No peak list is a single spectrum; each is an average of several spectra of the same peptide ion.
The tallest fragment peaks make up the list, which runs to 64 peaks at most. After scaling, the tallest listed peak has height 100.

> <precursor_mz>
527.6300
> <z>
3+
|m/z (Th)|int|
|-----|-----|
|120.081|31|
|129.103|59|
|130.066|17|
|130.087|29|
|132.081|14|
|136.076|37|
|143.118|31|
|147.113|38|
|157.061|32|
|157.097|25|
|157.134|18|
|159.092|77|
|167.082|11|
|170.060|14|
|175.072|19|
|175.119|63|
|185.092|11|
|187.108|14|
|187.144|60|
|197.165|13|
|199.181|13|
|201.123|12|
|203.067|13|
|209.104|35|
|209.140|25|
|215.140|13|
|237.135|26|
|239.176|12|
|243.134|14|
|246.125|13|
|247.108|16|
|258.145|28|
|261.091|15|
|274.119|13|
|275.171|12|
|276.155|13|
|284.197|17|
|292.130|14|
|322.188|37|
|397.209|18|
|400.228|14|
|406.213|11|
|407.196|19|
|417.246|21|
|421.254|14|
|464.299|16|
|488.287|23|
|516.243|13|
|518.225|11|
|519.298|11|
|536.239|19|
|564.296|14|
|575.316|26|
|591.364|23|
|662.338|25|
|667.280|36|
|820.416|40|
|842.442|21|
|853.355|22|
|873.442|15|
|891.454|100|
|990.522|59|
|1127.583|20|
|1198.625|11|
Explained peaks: 175.119 y1; 417.246 y3; 488.287 y4; 575.316 y5; 820.416 y8; 891.454 y9; 990.522 y10; 1127.583 y11; 564.296 y11++; 1198.625 y12; 157.097 b2; 591.364 b6; 873.442 y9-H2O; 129.103 a2; 284.197 int. GII; 322.188 int. IAH; 421.254 int. IAHV
Call: VGIIAHVAGTSSAIER
Posterior probability: 99%
Order taken from the database: V1-G2, G9-S11, I14-E15

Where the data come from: The material is from Escherichia coli. For these spectra the fragmentation method was HCD.